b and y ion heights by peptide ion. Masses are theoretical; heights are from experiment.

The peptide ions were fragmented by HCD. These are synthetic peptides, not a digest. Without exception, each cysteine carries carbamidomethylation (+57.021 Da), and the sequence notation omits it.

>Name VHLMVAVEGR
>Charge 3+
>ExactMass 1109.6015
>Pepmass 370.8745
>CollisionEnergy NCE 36
mz;Abundance [%];Annotation
175.119;26;y1
230.629;1;y4(2+)
232.140;54;y2
237.135;75;b2
350.219;100;b3
361.183;64;y3
460.251;30;y4
481.259;20;b4
531.289;17;y5
580.328;7;b5
630.357;1;y6
651.365;2;b6

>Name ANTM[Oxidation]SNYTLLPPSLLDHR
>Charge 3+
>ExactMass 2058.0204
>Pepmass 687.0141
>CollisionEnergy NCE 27
mz;Abundance [%];Annotation
175.119;2;y1
186.087;4;b2
287.135;2;b3
312.178;22;y2
419.233;6;y7(2+)
427.205;1;y3
434.170;1;b4
467.759;100;y8(2+)
524.301;4;y9(2+)
540.289;2;y4
631.367;1;y11(2+)
635.245;1;b6
653.373;1;y5
712.898;1;y12(2+)
740.405;3;y6
769.920;1;y13(2+)
798.309;2;b7
813.436;3;y14(2+)
837.458;19;y7
886.954;2;y15(2+)
899.356;3;b8
934.510;65;y8
937.477;4;y16(2+)
1012.440;7;b9
1047.595;4;y9
1125.525;3;b10
1160.679;1;y10
1261.726;1;y11

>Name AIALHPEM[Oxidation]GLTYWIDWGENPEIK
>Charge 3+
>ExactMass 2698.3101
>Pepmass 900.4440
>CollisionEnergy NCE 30
mz;Abundance [%];Annotation
147.113;19;y1
185.128;19;b2
256.166;24;b3
260.197;23;y2
389.239;3;y3
468.734;5;b9(2+)
486.292;85;y4
506.309;36;b5
575.800;11;b11(2+)
600.335;33;y5
729.378;14;y6
732.404;4;b7
750.371;15;b13(2+)
786.399;84;y7
936.461;19;b9
972.479;69;y8
1049.545;27;b10
1087.505;100;y9
1150.593;27;b11
1200.589;45;y10
1313.656;40;b12
1314.644;48;y22(2+)
1386.669;7;y11
1499.735;7;b13

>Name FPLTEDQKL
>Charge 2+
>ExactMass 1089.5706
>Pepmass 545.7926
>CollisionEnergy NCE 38
mz;Abundance [%];Annotation
132.102;27;y1
245.128;81;b2
260.197;72;y2
358.213;15;b3
388.255;30;y3
459.260;8;b4
472.258;20;y8(2+)
503.282;22;y4
588.303;6;b5
632.325;22;y5
703.330;19;b6
733.373;100;y6
846.457;65;y7
943.509;21;y8

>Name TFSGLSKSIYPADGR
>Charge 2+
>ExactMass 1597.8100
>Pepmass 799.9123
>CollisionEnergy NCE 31
mz;Abundance [%];Annotation
175.119;4;y1
232.140;100;y2
249.123;26;b2
336.155;4;b3
347.167;4;y3
393.177;14;b4
418.204;3;y4
503.769;5;y9(2+)
506.261;10;b5
515.257;72;y5
547.285;10;y10(2+)
593.293;7;b6
603.828;3;y11(2+)
632.338;13;y12(2+)
675.854;40;y13(2+)
678.321;52;y6
721.388;6;b7
749.388;11;y14(2+)
791.405;59;y7
808.420;15;b8
878.437;95;y8
921.504;10;b9
1006.532;32;y9
1084.567;11;b10
1093.564;59;y10
1206.648;6;y11
1263.669;8;y12
1350.701;19;y13
1367.684;8;b13

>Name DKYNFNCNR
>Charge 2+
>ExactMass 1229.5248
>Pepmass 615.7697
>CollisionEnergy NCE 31
mz;Abundance [%];Annotation
175.119;7;y1
244.129;38;b2
289.162;6;y2
355.656;1;y5(2+)
407.193;29;b3
412.677;1;y6(2+)
449.193;14;y3
471.692;1;b7(2+)
494.209;2;y7(2+)
521.235;5;b4
558.256;25;y8(2+)
563.235;45;y4
668.304;3;b5
710.304;48;y5
782.347;1;b6
824.347;94;y6
942.377;1;b7
987.410;100;y7
1056.420;1;b8

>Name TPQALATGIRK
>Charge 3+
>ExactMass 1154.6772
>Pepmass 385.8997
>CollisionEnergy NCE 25
mz;Abundance [%];Annotation
147.113;19;y1
199.108;22;b2
237.163;11;y4(2+)
287.687;27;y5(2+)
303.214;7;y2
323.206;13;y6(2+)
327.166;4;b3
379.748;13;y7(2+)
398.203;17;b4
415.266;30;y8(2+)
416.298;8;y3
473.319;58;y4
479.296;52;y9(2+)
505.293;7;b10(2+)
511.287;17;b5
527.822;100;y10(2+)
574.367;44;y5
582.325;12;b6
645.404;20;y6
758.488;9;y7
829.525;10;y8

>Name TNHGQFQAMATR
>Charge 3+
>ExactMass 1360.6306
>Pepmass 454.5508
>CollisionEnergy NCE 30
mz;Abundance [%];Annotation
175.119;13;y1
239.626;4;y4(2+)
269.622;3;b5(2+)
276.167;8;y2
343.156;10;b6(2+)
347.204;46;y3
353.157;6;b3
407.186;3;b7(2+)
410.178;6;b4
442.704;3;b8(2+)
478.244;60;y4
538.237;36;b5
549.281;100;y5
573.777;1;y10(2+)
677.340;13;y6
685.305;15;b6
813.364;6;b7
824.408;2;y7
884.401;6;b8

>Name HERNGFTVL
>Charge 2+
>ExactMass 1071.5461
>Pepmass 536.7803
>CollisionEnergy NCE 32
mz;Abundance [%];Annotation
132.102;31;y1
231.170;12;y2
371.175;32;b6(2+)
421.699;100;b7(2+)
471.233;33;b8(2+)
594.274;5;b5
741.343;25;b6
806.452;15;y7
842.390;35;b7
935.495;18;y8
941.459;12;b8

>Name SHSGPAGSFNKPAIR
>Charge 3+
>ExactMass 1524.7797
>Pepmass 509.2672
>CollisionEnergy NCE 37
mz;Abundance [%];Annotation
175.119;17;y1
225.098;62;b2
228.650;5;y4(2+)
269.124;1;b6(2+)
288.203;3;y2
292.698;2;y5(2+)
297.635;1;b7(2+)
312.130;7;b3
341.151;1;b8(2+)
349.719;3;y6(2+)
359.240;7;y3
369.152;5;b4
423.253;1;y7(2+)
456.293;100;y4
466.769;3;y8(2+)
495.280;5;y9(2+)
530.799;4;y10(2+)
537.242;3;b6
579.325;16;y11(2+)
584.388;17;y5
594.263;7;b7
607.836;12;y12(2+)
651.352;10;y13(2+)
676.341;2;b14(2+)
681.295;7;b8
698.431;21;y6
828.363;1;b9
845.499;12;y7
932.531;8;y8
942.406;2;b10
989.553;19;y9
1060.590;9;y10
1157.643;1;y11

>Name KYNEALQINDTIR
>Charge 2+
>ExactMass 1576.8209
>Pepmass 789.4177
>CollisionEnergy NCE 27
mz;Abundance [%];Annotation
175.119;31;y1
292.166;11;b2
389.251;38;y3
406.208;12;b3
504.278;7;y4
535.251;12;b4
606.288;26;b5
618.321;41;y5
719.372;32;b6
725.370;13;y12(2+)
731.405;51;y6
847.431;12;b7
859.463;100;y7
960.515;12;b8
972.547;86;y8
1043.584;80;y9
1172.627;31;y10
1189.585;34;b10
1286.670;91;y11
1449.733;43;y12

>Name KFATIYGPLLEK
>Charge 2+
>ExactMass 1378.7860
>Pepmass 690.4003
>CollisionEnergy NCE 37
mz;Abundance [%];Annotation
147.113;46;y1
276.155;33;y2
347.208;20;b3
362.705;2;b6(2+)
389.239;56;y3
391.216;4;b7(2+)
439.742;3;b8(2+)
448.255;12;b4
502.324;8;y4
561.340;16;b5
599.376;72;y5
656.398;100;y6
724.403;7;b6
781.424;40;b7
819.461;80;y7
878.477;3;b8
932.545;23;y8
991.561;22;b9
1033.593;24;y9
1104.630;42;y10
1104.645;42;b10
1233.688;4;b11
1251.698;17;y11